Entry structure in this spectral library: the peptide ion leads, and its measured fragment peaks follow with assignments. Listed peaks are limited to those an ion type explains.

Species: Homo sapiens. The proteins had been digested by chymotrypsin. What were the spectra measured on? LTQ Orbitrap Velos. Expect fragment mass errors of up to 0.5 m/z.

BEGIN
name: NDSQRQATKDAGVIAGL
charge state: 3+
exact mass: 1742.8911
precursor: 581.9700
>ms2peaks
1. 260.26 (rel. 5) "y_3"
2. 515.54 (rel. 7) "b_9^2"
3. 519.47 (rel. 17) "b_15^3"
4. 563.41 (rel. 21) "y_12-H2O^2"
5. 572.57 (rel. 44) "y_12^2"
6. 686.55 (rel. 42) "b_13^2"
7. 743.12 (rel. 88) "b_14^2"
8. 778.66 (rel. 100) "b_15^2"
9. 807.16 (rel. 90) "b_16^2"
END
Certainty: very strong

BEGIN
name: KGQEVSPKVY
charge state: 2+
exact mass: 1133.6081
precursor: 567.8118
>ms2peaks
1. 281.27 (rel. 7) "y_2"
2. 468.44 (rel. 54) "b_9-H2O^2"
3. 477.43 (rel. 100) "b_9^2"
4. 506.34 (rel. 7) "y_4"
5. 525.31 (rel. 3) "b_5-NH3"
6. 542.30 (rel. 8) "b_5"
7. 558.51 (rel. 20) "prec-H2O^2"
8. 593.33 (rel. 5) "y_5"
9. 629.36 (rel. 12) "b_6"
10. 630.47 (rel. 3) "b_6+i"
11. 854.55 (rel. 33) "b_8"
12. 855.52 (rel. 10) "b_8+i"
13. 1006.61 (rel. 7) "y_9"
14. 1007.72 (rel. 3) "y_9+i"
END
Certainty: very strong